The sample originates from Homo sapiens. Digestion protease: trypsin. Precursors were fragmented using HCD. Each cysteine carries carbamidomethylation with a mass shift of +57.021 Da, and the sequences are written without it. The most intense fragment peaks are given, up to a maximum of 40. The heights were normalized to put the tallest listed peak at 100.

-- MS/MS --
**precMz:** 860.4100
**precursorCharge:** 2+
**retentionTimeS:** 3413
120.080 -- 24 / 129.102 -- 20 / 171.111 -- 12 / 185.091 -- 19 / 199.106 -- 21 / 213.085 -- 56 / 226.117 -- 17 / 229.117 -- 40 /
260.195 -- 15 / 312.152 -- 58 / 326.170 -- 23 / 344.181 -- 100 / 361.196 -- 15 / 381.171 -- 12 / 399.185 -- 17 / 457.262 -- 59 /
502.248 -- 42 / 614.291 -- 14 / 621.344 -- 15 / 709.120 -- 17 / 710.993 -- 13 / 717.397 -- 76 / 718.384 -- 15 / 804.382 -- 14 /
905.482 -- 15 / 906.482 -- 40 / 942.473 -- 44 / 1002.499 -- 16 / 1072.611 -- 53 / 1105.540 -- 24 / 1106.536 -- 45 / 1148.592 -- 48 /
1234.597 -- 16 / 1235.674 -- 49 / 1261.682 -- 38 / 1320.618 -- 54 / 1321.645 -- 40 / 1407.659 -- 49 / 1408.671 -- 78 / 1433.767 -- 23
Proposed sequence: DPVSSQYSSFLFWR with an M+1 precursor, probability 0.90
Chemical formula: C81H111N19O23 | Calculated mass: 1717.8100 Da | Intensity explained: 38% | Bonds covered: 7 of 13 | Observed mass: 1718.805 Da (M+1 peak) | Order not fixed by the main ion series: D1-P2, S5-Q6, S8-F10, L11-F12, W13-R14
Annotated peaks:
- imm F, 120.080
- a2, 185.091
- b2, 213.085
- b3, 312.152
- y2, 361.196
- b4-H2O, 381.171
- b4, 399.185
- y4, 621.344
- y7, 942.473
- y8, 1105.540
- y8 13C, 1106.536
- y10, 1320.618
- y11, 1407.659
- y11 13C, 1408.671